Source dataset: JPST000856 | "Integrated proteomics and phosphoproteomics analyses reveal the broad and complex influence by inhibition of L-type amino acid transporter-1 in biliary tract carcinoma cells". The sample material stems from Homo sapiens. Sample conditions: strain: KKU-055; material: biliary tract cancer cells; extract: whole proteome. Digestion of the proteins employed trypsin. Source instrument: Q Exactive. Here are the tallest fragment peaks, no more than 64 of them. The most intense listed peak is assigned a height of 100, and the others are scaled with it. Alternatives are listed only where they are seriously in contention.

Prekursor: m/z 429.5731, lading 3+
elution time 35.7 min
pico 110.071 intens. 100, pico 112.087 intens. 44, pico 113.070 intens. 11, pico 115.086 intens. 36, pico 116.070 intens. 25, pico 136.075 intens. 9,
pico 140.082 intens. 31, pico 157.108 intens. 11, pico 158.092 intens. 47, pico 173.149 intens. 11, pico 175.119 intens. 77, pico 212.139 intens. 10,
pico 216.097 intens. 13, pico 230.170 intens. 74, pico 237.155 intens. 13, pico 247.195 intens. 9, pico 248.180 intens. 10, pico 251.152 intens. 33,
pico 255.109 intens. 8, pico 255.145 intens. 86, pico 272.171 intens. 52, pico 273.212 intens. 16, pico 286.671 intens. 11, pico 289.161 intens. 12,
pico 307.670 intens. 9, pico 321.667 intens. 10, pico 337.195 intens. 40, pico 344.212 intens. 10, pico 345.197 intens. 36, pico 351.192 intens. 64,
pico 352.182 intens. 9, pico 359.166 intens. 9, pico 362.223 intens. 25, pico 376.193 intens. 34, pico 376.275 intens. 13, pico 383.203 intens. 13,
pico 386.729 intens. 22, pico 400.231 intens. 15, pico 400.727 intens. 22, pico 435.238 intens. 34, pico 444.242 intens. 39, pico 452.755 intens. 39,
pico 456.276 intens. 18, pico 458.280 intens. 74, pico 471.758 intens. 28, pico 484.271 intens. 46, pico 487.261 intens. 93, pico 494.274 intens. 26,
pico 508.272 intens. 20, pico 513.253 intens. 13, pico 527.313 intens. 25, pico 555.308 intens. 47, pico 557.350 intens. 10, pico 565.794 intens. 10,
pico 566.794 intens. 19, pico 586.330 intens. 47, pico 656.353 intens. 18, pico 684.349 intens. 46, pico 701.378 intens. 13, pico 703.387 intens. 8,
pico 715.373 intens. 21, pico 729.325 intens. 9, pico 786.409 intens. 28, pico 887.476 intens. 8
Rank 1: (tmt)-N(deam)RAEVSQPR (prob. 99%)
Modified residues: a TMT 6/10/11-plex tag on the N-terminus and deamidation on N1 | Chemical formula: C50[13C]4H92N17[15N]O18 | Matched intensity: 59% | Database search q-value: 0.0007 | From protein: Ubiquitin-like modifier-activating enzyme 1 (UBA1, P22314) | Residues: 126-134 | Organism: Homo sapiens | Order taken from the database: none
What each peak is:
ion	m/z
imm(R-NH3)	112.09
y1-H2O	157.11
y1-NH3	158.09
y1	175.12
internal SQ	216.10
intact tag	230.17
b2²⁺	251.15
y2-NH3	255.15
y2	272.17
b3²⁺	286.67
b1	345.20
b4²⁺	351.19
y3-NH3	383.20
y3	400.23
b5²⁺	400.73
b6-H2O²⁺	435.24
b6²⁺	444.24
y8²⁺	471.76
b2-NH3	484.27
y4	487.26
b7²⁺	508.27
b3-NH3	555.31
y5	586.33
b4-NH3	684.35
b4	701.38
y6	715.37
y7	786.41
b6	887.48